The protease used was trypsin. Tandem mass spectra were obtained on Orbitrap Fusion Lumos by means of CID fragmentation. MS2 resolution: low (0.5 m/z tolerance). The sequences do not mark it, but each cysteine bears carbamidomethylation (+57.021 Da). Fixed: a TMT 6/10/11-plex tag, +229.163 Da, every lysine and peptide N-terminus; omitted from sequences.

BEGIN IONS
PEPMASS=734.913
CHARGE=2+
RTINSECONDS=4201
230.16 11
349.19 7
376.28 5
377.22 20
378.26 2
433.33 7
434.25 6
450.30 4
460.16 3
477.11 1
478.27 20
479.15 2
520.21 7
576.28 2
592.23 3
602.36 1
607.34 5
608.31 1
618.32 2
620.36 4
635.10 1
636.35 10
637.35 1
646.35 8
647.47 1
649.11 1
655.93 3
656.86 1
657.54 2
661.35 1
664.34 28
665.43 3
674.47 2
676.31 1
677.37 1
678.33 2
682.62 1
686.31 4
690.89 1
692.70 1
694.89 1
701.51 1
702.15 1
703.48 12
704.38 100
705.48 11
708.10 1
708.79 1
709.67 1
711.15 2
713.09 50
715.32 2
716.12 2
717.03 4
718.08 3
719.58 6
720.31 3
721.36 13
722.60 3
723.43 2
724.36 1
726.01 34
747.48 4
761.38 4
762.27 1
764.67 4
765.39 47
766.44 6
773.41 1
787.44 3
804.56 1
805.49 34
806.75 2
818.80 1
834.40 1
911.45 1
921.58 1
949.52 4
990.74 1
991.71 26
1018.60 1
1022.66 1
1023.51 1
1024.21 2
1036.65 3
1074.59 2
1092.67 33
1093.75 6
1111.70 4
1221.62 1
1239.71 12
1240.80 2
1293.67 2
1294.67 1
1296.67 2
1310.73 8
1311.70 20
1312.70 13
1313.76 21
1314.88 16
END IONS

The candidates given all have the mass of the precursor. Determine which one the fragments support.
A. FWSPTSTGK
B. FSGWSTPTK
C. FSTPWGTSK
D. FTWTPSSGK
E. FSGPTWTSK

Selected: D, FTWTPSSGK. The b and y ion matches total 8 for A, 6 for B, 4 for C, 14 for D and 6 for E.

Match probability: 0.99
Interpreted peaks: 349.19 = a1; 376.28 = y1; 377.22 = b1; 378.26 = b1 13C; 433.33 = y2; 450.30 = a2; 460.16 = b2-H2O; 478.27 = b2; 479.15 = b2 13C; 520.21 = y3; 607.34 = y4; 608.31 = y4 13C; 636.35 = a3; 646.35 = b3-H2O; 647.47 = b3-H2O 13C; 664.34 = b3; 665.43 = b3 13C; 686.31 = y5-H2O; 704.38 = y5; 705.48 = y5 13C; 726.01 = precursor-H2O²⁺; 747.48 = b4-H2O; 765.39 = b4; 766.44 = b4 13C; 787.44 = y6-H2O; 805.49 = y6; 949.52 = b6; 991.71 = y7; 1036.65 = b7; 1092.67 = y8; 1093.75 = y8 13C